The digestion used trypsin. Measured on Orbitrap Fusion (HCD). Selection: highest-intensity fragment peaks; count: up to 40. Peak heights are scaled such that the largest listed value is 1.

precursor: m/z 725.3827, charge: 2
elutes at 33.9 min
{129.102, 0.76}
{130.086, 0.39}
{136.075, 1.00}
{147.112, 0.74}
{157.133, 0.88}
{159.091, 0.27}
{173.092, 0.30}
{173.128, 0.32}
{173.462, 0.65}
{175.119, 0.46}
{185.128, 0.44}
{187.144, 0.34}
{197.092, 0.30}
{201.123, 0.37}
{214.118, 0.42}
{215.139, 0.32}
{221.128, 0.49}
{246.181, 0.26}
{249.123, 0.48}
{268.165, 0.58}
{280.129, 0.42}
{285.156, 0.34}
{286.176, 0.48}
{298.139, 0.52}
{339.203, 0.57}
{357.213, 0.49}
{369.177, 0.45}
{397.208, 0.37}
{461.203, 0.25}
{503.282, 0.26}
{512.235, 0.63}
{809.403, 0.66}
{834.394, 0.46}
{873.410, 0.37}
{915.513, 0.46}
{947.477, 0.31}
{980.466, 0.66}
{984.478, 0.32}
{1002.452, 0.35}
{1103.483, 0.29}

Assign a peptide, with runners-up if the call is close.
AITAIGNPTVN[Deamidated]SYK
Est. probability: 99%
Other contenders: -

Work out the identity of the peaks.
  136.075 immonium Y
  157.133 a2
  129.102 y1-18
  147.112 y1
  809.403 y7
  980.466 y9
  512.235 y4
  268.165 b3-18
  339.203 b4-18
  357.213 b4
  286.176 b3
  185.128 b2
  130.086 y1-17
  397.208 y3
  201.123 internal TV
  187.144 internal IT-28
  285.156 internal IGN
  173.128 internal TV-28
  215.139 internal IT
  173.092 internal TA

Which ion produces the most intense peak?
m/z 136.075 is labelled immonium Y, which refers to the immonium ion of tyrosine.

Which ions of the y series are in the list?
y1, y3, y4, y7 and y9.

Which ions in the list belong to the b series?
b2, b3 and b4.

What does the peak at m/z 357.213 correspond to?
The peak at m/z 357.213 is the ion b4, which here means the first 4 residues (AITA), charge 1+.